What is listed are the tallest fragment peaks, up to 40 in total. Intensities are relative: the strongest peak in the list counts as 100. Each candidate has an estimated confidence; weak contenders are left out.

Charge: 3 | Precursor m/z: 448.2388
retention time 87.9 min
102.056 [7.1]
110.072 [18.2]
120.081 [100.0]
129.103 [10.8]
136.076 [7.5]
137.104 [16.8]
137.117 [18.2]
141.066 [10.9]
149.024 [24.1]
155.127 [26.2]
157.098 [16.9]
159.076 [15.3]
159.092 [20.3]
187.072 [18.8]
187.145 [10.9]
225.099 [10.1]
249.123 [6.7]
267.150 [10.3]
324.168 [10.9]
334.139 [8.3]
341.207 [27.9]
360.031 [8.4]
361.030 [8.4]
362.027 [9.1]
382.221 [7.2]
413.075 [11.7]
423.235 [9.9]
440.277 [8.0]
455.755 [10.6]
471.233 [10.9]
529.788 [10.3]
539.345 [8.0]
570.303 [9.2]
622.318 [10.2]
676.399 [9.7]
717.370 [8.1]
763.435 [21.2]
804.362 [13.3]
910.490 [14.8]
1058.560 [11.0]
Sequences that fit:
- VGEFFSHVVWK[Label:13C(6)15N(2)] (near certain)
Formula: C60[13C]6H91N13[15N]2O15
Matched intensity: 70%
Bonds covered: 9 of 10
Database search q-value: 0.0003
Protein's organism: Homo sapiens
Peak assignments:
m/z 102.056: immonium E
m/z 110.072: immonium H
m/z 120.081: immonium F
m/z 129.103: a2
m/z 137.117: y1-H2O
m/z 155.127: y1
m/z 157.098: b2
m/z 159.076: int. GE-CO
m/z 159.092: immonium W
m/z 187.072: int. GE
m/z 225.099: int. SH
m/z 324.168: int. SHV
m/z 334.139: int. GEF
m/z 341.207: y2
m/z 382.221: y6++
m/z 423.235: int. SHVV
m/z 440.277: y3
m/z 455.755: y7++
m/z 471.233: int. FSHV
m/z 539.345: y4
m/z 622.318: y10++
m/z 676.399: y5
m/z 763.435: y6
m/z 804.362: b7

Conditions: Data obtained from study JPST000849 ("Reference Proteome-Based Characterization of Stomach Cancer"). Taxon: Homo sapiens. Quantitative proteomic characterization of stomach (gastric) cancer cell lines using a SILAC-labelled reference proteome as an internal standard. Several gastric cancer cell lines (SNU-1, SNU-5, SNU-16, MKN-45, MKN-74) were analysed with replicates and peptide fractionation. Experimental condition: strain: SNU-1; material: cells; health: stomach cancer; fraction: fraction 7. Digestion of the proteins employed trypsin. Acquisition: HCD on Q Exactive.